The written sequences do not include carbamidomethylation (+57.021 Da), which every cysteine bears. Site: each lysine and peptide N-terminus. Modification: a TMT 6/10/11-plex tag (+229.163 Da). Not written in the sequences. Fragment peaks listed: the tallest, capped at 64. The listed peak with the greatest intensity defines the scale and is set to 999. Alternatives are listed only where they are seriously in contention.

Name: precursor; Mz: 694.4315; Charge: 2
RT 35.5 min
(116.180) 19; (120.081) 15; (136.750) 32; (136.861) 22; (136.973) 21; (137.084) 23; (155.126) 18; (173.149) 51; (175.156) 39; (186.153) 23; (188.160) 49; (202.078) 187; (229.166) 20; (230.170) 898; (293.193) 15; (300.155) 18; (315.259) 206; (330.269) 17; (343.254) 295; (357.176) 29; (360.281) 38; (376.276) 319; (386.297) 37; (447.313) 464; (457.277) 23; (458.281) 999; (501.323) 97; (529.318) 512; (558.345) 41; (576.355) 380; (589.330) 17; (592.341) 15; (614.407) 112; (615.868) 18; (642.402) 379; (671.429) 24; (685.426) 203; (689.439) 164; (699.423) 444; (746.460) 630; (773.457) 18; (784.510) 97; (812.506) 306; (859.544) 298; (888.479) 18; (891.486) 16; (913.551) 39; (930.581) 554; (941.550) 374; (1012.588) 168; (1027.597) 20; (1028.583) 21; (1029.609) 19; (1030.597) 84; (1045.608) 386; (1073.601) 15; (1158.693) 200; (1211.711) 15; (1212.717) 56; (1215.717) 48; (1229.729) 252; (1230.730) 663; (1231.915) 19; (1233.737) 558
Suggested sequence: LDALGIEAK
Estimated confidence: 0.99
Other contenders: none
Elemental formula: C57[13C]8H112N12[15N]2O18
Monoisotopic mass: 1386.8488 Da
Precursor mass error: -0.3 ppm
Share of listed intensity explained: 76%
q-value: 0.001
Order taken from the database: none
Fragment ions: y1 = 376.276; y2 = 447.313; y3 = 576.355; y4 = 689.439; y5 = 746.460; y6 = 859.544; y7 = 930.581; y8 = 1045.608; b1 = 343.254; b2 = 458.281; b3 = 529.318; b4 = 642.402; b5 = 699.423; b6 = 812.506; b7 = 941.550; b8 = 1012.588; y3-H2O = 558.345; y4-H2O = 671.429; y7-NH3 = 913.551; y7-NH3++ = 457.277; y8-H2O = 1027.597; y8-NH3 = 1028.583; a1 = 315.259; a3 = 501.323; a4 = 614.407; a6 = 784.510; parent-H2O++ = 685.426; internal DAL = 300.155; internal DALG = 357.176; intact tag = 230.170

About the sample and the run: Sample organism: Chryseobacterium sp. P567. Sample conditions: strain: WX1; material: cells; time: 24 h; medium: doxycycline degradation medium. Enzymatic digestion was performed using trypsin. Fragmentation was carried out by HCD, with Orbitrap Exploris 480 as the instrument.